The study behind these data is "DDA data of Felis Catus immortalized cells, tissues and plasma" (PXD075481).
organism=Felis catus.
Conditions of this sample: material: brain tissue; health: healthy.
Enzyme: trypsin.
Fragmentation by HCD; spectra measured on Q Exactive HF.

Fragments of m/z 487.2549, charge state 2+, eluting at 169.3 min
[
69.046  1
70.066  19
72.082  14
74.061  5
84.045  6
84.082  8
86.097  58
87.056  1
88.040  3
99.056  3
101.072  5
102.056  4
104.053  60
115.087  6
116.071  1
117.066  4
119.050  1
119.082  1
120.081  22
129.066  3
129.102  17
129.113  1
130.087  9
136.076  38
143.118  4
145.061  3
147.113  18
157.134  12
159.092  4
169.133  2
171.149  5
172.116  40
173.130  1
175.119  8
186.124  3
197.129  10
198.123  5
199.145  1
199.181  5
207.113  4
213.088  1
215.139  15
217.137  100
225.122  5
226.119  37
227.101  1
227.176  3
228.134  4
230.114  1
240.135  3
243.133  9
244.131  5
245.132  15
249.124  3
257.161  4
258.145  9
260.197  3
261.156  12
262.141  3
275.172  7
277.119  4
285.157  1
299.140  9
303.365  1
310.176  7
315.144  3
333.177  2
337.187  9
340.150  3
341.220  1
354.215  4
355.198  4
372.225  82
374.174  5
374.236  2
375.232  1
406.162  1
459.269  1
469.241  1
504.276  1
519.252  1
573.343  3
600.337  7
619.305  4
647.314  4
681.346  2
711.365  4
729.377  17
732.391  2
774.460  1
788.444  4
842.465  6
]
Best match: MLELDPQK
Chance of being right: 0.99
Precursor mass error: +0.2 ppm
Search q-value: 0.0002
Species: Felis catus
Neutral mass: 972.495 Da
Order not shown by the fragments: none
Fragment assignments: 70.066 (imm P), 84.045 (imm E-H2O), 84.082 (imm K-NH3), 86.097 (imm L/I), 88.040 (imm D), 101.072 (imm Q), 102.056 (imm E), 104.053 (imm M), 129.102 (y1-H2O), 130.087 (y1-NH3), 147.113 (y1), 198.123 (internal PQ-CO), 213.088 (internal DP), 215.139 (internal LE-CO), 217.137 (a2), 225.122 (internal LE-H2O), 226.119 (internal PQ), 243.133 (internal LE), 244.131 (y4 2+), 245.132 (b2), 257.161 (y2-H2O), 258.145 (y2-NH3), 275.172 (y2), 354.215 (y3-H2O), 355.198 (y3-NH3), 372.225 (y3), 374.174 (b3), 469.241 (y4-H2O), 600.337 (y5), 711.365 (y6-H2O), 729.377 (y6), 842.465 (y7)